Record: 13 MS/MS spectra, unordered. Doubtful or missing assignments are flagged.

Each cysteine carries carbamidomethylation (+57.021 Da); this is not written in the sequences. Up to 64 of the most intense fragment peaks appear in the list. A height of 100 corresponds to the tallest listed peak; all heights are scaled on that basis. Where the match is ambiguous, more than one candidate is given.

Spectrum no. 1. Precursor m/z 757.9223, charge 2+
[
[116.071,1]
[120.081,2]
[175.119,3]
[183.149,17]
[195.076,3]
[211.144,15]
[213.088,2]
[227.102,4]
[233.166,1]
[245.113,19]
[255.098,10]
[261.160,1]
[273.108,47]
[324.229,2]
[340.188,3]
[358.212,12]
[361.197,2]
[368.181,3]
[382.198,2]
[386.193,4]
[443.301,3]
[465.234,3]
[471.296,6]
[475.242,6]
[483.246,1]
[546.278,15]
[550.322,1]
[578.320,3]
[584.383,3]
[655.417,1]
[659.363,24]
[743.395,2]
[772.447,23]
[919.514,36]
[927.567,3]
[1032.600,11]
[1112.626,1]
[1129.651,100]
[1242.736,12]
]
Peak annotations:
175.119 → y1 +R
361.197 → y2 +W
475.242 → y3 +N
546.278 → y4 +A
659.363 → y5 +L
772.447 → y6 +I
919.514 → y7 +F
1032.600 → y8 +L
1129.651 → y9 +P
1242.736 → y10 +L
273.108 → b2 +E(me)E
386.193 → b3 +L
483.246 → b4 +P
743.395 → b6 +LF
1112.626 → y9-NH3
255.098 → b2-H2O
368.181 → b3-H2O
465.234 → b4-H2O
578.320 → b5-H2O
116.071 → a1
245.113 → a2
183.149 → LP-CO internal
211.144 → LP internal
233.166 → LF-CO internal
261.160 → LF internal
324.229 → LPL internal
340.188 → ELP internal
358.212 → PLF internal
471.296 → LPLF internal
584.383 → PLFIL internal
655.417 → PLFILA internal
120.081 → immonium F
Peptide: E(me)ELPLFILANWR [0.45] or EE(me)LPLFILANWR [0.45]

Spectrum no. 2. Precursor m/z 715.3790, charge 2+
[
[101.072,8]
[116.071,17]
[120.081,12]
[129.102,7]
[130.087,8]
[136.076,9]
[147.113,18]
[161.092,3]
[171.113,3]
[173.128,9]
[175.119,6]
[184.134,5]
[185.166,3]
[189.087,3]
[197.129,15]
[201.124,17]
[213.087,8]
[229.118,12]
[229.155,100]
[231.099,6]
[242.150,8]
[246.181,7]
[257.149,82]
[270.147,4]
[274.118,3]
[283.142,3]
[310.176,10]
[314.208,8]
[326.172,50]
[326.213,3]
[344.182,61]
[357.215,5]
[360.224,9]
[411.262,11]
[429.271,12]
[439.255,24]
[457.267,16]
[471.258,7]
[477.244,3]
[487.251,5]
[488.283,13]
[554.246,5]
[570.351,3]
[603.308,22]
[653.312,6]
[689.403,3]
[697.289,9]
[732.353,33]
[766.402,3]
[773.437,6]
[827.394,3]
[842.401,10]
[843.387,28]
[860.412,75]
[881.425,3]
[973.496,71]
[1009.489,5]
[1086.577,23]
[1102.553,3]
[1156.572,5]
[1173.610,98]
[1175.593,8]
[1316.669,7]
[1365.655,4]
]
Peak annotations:
147.113 → y1 +K
246.181 → y2 +V
360.224 → y3 +N
488.283 → y4 +Q
603.308 → y5 +D
732.353 → y6 +E
860.412 → y7 +Q
973.496 → y8 +I
487.251 → y8++
1086.577 → y9 +L
1173.610 → y10 +S
1316.669 → y11 +E(me)
257.149 → b2 +IE(me)
344.182 → b3 +S
457.267 → b4 +L
570.351 → b5 +I
129.102 → y1-H2O
130.087 → y1-NH3
471.258 → y4-NH3
842.401 → y7-H2O
843.387 → y7-NH3
326.172 → b3-H2O
439.255 → b4-H2O
229.155 → a2
429.271 → a4
173.128 → SL-CO internal
201.124 → SL internal
213.087 → E(me)S-H2O internal
231.099 → E(me)S internal
242.150 → IQ internal
314.208 → SLI internal
101.072 → immonium Q
Peptide: IE(me)SLIQEDQNVK [0.90]
PTMs: methylation on E2
Elemental formula: C61H104N16O23
Calculated monoisotopic mass: 1428.7460 Da
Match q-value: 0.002

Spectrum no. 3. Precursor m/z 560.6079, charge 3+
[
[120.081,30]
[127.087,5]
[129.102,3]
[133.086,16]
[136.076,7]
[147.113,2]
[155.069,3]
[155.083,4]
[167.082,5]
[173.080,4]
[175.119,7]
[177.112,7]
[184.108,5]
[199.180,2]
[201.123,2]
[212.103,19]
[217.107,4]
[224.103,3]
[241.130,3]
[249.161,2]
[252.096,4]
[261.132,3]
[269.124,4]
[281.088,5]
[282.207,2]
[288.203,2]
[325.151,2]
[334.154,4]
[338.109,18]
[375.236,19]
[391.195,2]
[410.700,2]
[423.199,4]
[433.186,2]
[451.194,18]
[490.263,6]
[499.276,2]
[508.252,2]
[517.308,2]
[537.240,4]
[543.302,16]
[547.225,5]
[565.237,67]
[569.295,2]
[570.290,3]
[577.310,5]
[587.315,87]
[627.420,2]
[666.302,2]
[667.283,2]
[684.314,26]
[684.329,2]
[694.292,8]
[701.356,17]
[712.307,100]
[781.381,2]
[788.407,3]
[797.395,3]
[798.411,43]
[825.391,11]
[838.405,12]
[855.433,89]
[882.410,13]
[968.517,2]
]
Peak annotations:
175.119 → y1 +R
288.203 → y2 +I
375.236 → y3 +S
490.263 → y4 +D
587.315 → y5 +P
701.356 → y6 +N
798.411 → y7 +P
855.433 → y8 +G
968.517 → y9 +I
281.088 → b2 +(fo)-DH
338.109 → b3 +G
451.194 → b4 +I
565.237 → b5 +N
712.307 → b6 +F
825.391 → b7 +I
882.410 → b8 +G
570.290 → y5-NH3
684.329 → y6-NH3
781.381 → y7-NH3
391.195 → y7-NH3++
838.405 → y8-NH3
433.186 → b4-H2O
547.225 → b5-H2O
694.292 → b6-H2O
423.199 → a4
537.240 → a5
684.314 → a6
797.395 → a7
127.087 → GP-CO internal
155.083 → GP internal
184.108 → PN-CO internal
201.123 → SI internal
212.103 → PN internal
269.124 → GPN internal
120.081 → immonium F
Peptide: (fo)-DHGINFIGPNPDSIR [0.90]
PTMs: formylation on the N-terminus
Elemental formula: C73H110N22O24
Calculated monoisotopic mass: 1678.8063 Da
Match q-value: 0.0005

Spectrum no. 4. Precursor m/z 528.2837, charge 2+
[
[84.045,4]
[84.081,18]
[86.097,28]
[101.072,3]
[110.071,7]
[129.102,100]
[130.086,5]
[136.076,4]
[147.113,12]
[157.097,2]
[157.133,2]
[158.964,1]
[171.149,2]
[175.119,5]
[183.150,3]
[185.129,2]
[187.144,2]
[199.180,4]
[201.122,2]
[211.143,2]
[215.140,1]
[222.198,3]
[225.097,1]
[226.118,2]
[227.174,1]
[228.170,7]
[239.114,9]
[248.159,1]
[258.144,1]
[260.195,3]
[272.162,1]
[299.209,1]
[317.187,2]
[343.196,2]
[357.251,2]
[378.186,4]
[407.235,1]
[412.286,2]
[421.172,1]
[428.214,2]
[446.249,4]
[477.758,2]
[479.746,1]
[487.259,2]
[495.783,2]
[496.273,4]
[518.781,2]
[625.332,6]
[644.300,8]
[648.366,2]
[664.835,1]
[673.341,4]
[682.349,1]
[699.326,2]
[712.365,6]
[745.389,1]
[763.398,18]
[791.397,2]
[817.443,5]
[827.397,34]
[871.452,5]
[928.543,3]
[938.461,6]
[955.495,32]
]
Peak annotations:
147.113 → y1 +K
260.195 → y2 +L
407.235 → y3 +M(ox)
625.332 → y5 +FA
712.365 → y6 +S
827.397 → y7 +D
955.495 → y8 +K
228.170 → b2 +VK
343.196 → b3 +D
129.102 → y1-H2O
130.086 → y1-NH3
648.366 → y6-CH4SO
763.398 → y7-CH4SO
938.461 → y8-NH3
211.143 → b2-NH3
495.783 → precursor-CH4SO++
518.781 → precursor-H2O++
421.172 → DSFA internal
84.081 → immonium K-NH3
86.097 → immonium L/I
Peptide: VKDSFAM(ox)LK picked at isotope +1 [0.99]
PTMs: oxidation on M7
Elemental formula: C47H79N11O14S
Calculated monoisotopic mass: 1053.5529 Da
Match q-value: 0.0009

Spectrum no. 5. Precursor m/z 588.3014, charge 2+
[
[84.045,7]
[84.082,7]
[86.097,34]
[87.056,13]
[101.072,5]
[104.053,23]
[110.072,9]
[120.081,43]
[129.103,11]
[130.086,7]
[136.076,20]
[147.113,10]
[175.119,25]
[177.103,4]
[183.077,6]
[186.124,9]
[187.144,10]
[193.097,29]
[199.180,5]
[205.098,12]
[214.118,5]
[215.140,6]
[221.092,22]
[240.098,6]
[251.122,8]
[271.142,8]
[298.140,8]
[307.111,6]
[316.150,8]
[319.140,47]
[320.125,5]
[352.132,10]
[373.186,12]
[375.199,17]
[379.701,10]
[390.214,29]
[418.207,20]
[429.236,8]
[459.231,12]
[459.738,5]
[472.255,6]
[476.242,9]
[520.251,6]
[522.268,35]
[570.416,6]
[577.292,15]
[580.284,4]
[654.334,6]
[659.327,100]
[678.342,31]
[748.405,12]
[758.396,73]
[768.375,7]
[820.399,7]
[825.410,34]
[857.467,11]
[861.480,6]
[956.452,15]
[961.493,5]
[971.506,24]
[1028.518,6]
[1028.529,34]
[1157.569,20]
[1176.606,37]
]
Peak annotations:
175.119 → y1 +R
375.199 → y3 +GE(me)
522.268 → y4 +F
659.327 → y5 +H
758.396 → y6 +V
379.701 → y6++
857.467 → y7 +V
429.236 → y7++
971.506 → y8 +N
1028.529 → y9 +G
205.098 → b2 +FG
319.140 → b3 +N
418.207 → b4 +V
654.334 → b6 +VH
177.103 → a2
390.214 → a4
186.124 → NV-CO internal
214.118 → NV internal
271.142 → GNV internal
87.056 → immonium N
110.072 → immonium H
120.081 → immonium F
Peptide: FGNVVHFGE(me)R [0.90]
PTMs: methylation on E9
Elemental formula: C54H78N16O14
Calculated monoisotopic mass: 1174.5883 Da
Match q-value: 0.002

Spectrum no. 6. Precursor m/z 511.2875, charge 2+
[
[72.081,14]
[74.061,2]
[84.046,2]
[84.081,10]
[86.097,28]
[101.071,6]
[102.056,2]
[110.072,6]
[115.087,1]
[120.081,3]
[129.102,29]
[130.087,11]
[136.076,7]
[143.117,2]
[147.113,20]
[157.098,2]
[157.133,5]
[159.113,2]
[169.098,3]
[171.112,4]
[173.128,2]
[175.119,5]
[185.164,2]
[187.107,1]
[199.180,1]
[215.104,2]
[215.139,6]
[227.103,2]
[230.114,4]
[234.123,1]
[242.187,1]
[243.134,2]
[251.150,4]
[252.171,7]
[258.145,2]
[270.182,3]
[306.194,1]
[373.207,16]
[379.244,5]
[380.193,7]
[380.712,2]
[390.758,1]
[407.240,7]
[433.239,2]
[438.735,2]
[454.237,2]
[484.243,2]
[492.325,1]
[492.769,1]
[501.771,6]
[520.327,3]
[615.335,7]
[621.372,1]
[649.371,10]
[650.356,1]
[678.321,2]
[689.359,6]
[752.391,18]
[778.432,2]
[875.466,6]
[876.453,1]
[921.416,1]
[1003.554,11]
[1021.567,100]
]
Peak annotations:
147.113 → y1 +K
373.207 → y3 +PE
615.335 → y5 +LE
752.391 → y6 +H
433.239 → y7++ +L
157.098 → b1 +(fo)-K
270.182 → b2 +L
407.240 → b3 +H
520.327 → b4 +L
649.371 → b5 +E
875.466 → b7 +PE
130.087 → y1-NH3
258.145 → y2-H2O
484.243 → y4-H2O
252.171 → b2-H2O
129.102 → a1
242.187 → a2
379.244 → a3
621.372 → a5
1021.567 → precursor
215.139 → LE-CO internal
227.103 → EP internal
243.134 → LE internal
251.150 → LH internal
380.193 → HLE internal
84.046 → immonium E-H2O
84.081 → immonium K-NH3
86.097 → immonium L/I
102.056 → immonium E
110.072 → immonium H
Peptide: (fo)-KLHLEPEK [0.65] or K(fo)LHLEPEK [0.25]

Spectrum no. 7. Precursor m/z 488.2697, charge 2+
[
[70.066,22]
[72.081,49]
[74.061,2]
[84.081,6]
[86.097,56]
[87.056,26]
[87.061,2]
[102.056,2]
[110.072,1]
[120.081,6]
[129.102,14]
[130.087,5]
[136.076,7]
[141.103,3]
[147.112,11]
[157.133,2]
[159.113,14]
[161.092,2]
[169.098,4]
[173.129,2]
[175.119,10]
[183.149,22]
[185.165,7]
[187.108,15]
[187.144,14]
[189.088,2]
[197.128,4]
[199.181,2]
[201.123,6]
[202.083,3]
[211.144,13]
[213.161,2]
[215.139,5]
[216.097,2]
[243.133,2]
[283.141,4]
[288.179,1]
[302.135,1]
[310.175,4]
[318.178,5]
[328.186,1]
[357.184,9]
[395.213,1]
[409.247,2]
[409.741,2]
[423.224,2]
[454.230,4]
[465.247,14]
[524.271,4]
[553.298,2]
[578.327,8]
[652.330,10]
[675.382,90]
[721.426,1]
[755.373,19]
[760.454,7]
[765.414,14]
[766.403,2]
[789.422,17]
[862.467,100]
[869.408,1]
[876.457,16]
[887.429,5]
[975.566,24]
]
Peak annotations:
175.119 → y1 +R
318.178 → y2 +E(me)
465.247 → y3 +F
578.327 → y4 +L
675.382 → y5 +P
789.422 → y6 +N
395.213 → y6++
876.457 → y7 +S
187.108 → b2 +VS
169.098 → b2-H2O
283.141 → b3-H2O
159.113 → a2
183.149 → PL-CO internal
202.083 → SN internal
211.144 → PL internal
70.066 → immonium P
72.081 → immonium V
86.097 → immonium L/I
87.056 → immonium N
120.081 → immonium F
Peptide: VSNPLFE(me)R [0.90]
PTMs: methylation on E7
Elemental formula: C44H70N12O13
Calculated monoisotopic mass: 974.5185 Da
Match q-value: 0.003

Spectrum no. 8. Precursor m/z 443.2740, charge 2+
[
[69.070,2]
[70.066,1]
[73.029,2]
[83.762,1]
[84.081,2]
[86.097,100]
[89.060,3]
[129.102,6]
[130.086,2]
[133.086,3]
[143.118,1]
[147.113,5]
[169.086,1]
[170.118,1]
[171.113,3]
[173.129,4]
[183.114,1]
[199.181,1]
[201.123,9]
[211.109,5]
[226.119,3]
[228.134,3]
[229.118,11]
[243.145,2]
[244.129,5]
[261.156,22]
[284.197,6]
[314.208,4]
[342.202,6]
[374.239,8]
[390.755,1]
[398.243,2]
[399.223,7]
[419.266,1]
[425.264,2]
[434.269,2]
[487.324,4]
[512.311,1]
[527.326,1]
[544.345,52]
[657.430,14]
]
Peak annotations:
147.113 → y1 +K
261.156 → y2 +N
374.239 → y3 +I
487.324 → y4 +L
544.345 → y5 +G
657.430 → y6 +I
229.118 → b2 +(fo)-SL
342.202 → b3 +I
399.223 → b4 +G
512.311 → b5 +L
129.102 → y1-H2O
130.086 → y1-NH3
243.145 → y2-H2O
244.129 → y2-NH3
211.109 → b2-H2O
201.123 → a2
314.208 → a3
434.269 → precursor-H2O++
143.118 → IG-CO internal
171.113 → IG internal
228.134 → IN internal
284.197 → LIG internal
398.243 → GLIN internal
84.081 → immonium K-NH3
86.097 → immonium L/I
Peptide: (fo)-SLIGLINK [0.85] or S(fo)LIGLINK [0.05]
PTMs: formylation on the N-terminus
Elemental formula: C40H72N10O12
Calculated monoisotopic mass: 884.5331 Da
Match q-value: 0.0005

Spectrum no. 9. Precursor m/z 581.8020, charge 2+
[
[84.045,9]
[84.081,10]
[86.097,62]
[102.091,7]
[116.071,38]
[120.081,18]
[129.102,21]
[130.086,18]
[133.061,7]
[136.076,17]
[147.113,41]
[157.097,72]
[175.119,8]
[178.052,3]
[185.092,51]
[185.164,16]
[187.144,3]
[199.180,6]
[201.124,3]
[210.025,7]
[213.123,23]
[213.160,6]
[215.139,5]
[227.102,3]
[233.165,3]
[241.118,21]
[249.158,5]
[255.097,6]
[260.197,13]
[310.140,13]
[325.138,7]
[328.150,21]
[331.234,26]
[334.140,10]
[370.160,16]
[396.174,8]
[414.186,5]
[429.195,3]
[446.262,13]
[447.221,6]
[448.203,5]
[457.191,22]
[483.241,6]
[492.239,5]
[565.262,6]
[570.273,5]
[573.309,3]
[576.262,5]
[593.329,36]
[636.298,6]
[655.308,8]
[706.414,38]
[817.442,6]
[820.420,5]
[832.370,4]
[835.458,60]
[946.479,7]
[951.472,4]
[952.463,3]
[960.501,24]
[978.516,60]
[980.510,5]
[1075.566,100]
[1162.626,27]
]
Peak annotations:
147.113 → y1 +K
260.197 → y2 +L
331.234 → y3 +A
446.262 → y4 +D
593.329 → y5 +F
706.414 → y6 +I
835.458 → y7 +E
978.516 → y8 +E(me)
1075.566 → y9 +P
185.092 → b2 +SP
328.150 → b3 +E(me)
457.191 → b4 +E
570.273 → b5 +I
832.370 → b7 +FD
129.102 → y1-H2O
130.086 → y1-NH3
817.442 → y7-H2O
960.501 → y8-H2O
310.140 → b3-H2O
157.097 → a2
429.195 → a4
213.123 → PE(me)-CO internal
241.118 → PE(me) internal
334.140 → FDA internal
370.160 → PE(me)E internal
447.221 → IFDA internal
483.241 → PE(me)EI internal
84.045 → immonium E-H2O
84.081 → immonium K-NH3
86.097 → immonium L/I
120.081 → immonium F
Peptide: SPE(me)EIFDALK [0.90]
PTMs: methylation on E3
Elemental formula: C53H83N11O18
Calculated monoisotopic mass: 1161.5918 Da
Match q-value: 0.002

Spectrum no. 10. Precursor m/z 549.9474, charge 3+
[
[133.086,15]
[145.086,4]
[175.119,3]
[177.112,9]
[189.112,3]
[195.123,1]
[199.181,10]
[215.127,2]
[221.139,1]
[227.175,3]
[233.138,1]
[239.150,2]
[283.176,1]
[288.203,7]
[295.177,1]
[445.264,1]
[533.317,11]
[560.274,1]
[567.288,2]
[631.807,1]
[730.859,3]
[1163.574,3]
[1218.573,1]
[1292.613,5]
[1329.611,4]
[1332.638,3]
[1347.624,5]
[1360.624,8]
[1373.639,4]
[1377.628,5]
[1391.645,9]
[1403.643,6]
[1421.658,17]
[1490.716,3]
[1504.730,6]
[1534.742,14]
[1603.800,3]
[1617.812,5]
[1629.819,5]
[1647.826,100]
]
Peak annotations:
175.119 → y1 +R
288.203 → y2 +L
1163.574 → y11
1292.613 → y12 +E
1421.658 → y13 +E
1534.742 → y14 +L
227.175 → b2 +LL
1360.624 → b13
1403.643 → y13-H2O
199.181 → a2
1332.638 → a13
1647.826 → precursor
Peptide: LLEEAPSPALTAELR with a calcium ion in place of two protons (+37.947 Da); the site is not settled [0.40] or another sequence or form [0.60]

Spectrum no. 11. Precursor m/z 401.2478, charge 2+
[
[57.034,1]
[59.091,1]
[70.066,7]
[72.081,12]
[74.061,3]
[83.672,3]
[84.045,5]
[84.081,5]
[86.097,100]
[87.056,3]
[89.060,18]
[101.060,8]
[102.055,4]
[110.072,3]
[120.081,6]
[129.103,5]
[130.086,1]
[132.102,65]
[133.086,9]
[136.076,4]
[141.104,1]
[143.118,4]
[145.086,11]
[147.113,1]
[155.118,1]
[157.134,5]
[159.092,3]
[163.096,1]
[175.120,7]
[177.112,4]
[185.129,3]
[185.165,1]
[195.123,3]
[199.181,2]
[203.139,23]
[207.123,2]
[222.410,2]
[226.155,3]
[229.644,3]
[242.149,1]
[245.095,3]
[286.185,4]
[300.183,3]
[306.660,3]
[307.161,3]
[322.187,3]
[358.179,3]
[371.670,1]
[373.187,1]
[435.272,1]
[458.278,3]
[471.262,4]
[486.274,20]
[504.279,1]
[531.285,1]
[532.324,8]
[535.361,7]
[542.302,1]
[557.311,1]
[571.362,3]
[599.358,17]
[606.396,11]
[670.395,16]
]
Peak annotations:
132.102 → y1 +L
203.139 → y2 +A
226.155 → b2 +KP
373.187 → b3 +M(ox)
486.274 → b4 +I
599.358 → b5 +L
300.183 → b5++
670.395 → b6 +A
185.129 → y2-H2O
535.361 → b5-CH4SO
606.396 → b6-CH4SO
458.278 → a4
571.362 → a5
245.095 → PM(ox) internal
358.179 → PM(ox)I internal
471.262 → PM(ox)IL internal
542.302 → PM(ox)ILA internal
70.066 → immonium P
84.081 → immonium K-NH3
86.097 → immonium L/I
Peptide: KPM(ox)ILAL [0.95]
PTMs: oxidation on M3
Elemental formula: C37H68N8O9S
Calculated monoisotopic mass: 800.4830 Da
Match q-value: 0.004

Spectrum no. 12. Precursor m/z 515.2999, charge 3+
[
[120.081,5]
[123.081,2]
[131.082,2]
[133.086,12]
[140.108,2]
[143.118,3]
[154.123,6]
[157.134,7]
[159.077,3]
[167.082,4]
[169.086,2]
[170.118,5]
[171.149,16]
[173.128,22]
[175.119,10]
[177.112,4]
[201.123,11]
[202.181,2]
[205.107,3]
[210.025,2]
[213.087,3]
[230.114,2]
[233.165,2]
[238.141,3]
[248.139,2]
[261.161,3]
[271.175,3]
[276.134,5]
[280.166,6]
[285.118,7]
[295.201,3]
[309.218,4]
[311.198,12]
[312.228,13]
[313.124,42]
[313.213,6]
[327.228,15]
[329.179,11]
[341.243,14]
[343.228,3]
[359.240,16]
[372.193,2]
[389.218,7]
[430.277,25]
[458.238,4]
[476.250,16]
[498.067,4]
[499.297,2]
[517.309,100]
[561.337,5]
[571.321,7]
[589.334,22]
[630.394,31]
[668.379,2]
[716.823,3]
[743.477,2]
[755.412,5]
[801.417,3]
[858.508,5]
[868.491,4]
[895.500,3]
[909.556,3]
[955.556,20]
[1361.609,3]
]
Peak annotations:
175.119 → y1 +R
359.240 → y3 +AL
430.277 → y4 +A
517.309 → y5 +S
630.394 → y6 +I
743.477 → y7 +I
858.508 → y8 +S(fo)
955.556 → y9 +P
201.123 → b2 +SL
329.179 → b3 +Q
476.250 → b4 +F
589.334 → b5 +L
801.417 → b7 +PS(fo)
271.175 → y2-NH3
499.297 → y5-H2O
458.238 → b4-H2O
571.321 → b5-H2O
668.379 → b6-H2O
173.128 → a2
561.337 → a5
131.082 → SA-CO internal
159.077 → SA internal
213.087 → PS(fo) internal
230.114 → SAA internal
233.165 → FL-CO internal
248.139 → QF-CO internal
261.161 → FL internal
276.134 → QF internal
389.218 → LQF internal
120.081 → immonium F
Peptide: SLQFLPS(fo)IISAALR [0.90]
PTMs: formylation on S7
Elemental formula: C71H118N18O20
Calculated monoisotopic mass: 1542.8770 Da
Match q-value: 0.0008

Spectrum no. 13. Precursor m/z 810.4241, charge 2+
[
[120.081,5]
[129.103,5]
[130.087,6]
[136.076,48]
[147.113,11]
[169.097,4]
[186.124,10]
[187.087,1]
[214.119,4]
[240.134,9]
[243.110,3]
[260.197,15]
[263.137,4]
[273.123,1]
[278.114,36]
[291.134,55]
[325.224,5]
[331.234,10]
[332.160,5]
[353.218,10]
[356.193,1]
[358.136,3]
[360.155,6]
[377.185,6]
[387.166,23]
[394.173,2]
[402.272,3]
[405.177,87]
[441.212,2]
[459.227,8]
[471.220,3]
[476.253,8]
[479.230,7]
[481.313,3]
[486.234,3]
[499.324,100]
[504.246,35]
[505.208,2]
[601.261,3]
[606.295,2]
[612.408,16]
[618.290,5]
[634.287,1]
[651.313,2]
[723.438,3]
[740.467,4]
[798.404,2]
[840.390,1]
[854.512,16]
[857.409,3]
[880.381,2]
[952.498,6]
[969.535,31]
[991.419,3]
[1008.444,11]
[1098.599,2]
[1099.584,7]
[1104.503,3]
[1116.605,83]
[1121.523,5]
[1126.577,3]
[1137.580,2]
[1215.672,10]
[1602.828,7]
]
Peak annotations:
147.113 → y1 +K
260.197 → y2 +L
331.234 → y3 +A
402.272 → y4 +A
499.324 → y5 +P
612.408 → y6 +L
740.467 → y7 +Q
854.512 → y8 +N
969.535 → y9 +D
1116.605 → y10 +F
1215.672 → y11 +V
291.134 → b2 +(fo)-VY
405.177 → b3 +N
504.246 → b4 +V
651.313 → b5 +F
880.381 → b7 +DN
1008.444 → b8 +Q
1121.523 → b9 +L
129.103 → y1-H2O
130.087 → y1-NH3
723.438 → y7-NH3
1098.599 → y10-H2O
1099.584 → y10-NH3
273.123 → b2-H2O
387.166 → b3-H2O
486.234 → b4-H2O
634.287 → b5-NH3
991.419 → b8-NH3
1104.503 → b9-NH3
263.137 → a2
377.185 → a3
476.253 → a4
169.097 → PA internal
186.124 → NV-CO internal
214.119 → NV internal
240.134 → PAA internal
243.110 → NQ internal
278.114 → YN internal
353.218 → LPAA internal
356.193 → NQL internal
358.136 → DNQ internal
471.220 → DNQL internal
505.208 → FDNQ internal
120.081 → immonium F
136.076 → immonium Y
Peptide: (fo)-VYNVFDNQLPAALK [0.40] or another sequence or form [0.60]

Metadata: Origin (species): Arabidopsis thaliana. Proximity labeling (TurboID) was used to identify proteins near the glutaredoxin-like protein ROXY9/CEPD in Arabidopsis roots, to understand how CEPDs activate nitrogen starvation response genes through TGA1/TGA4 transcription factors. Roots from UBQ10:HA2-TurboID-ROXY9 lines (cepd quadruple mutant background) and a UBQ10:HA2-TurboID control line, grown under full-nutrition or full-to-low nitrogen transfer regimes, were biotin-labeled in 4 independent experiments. Digestion was done with trypsin. Acquisition was done on Q Exactive HF. Multiply charged fragments may be listed at their singly charged m/z, since the data were charge-deconvoluted.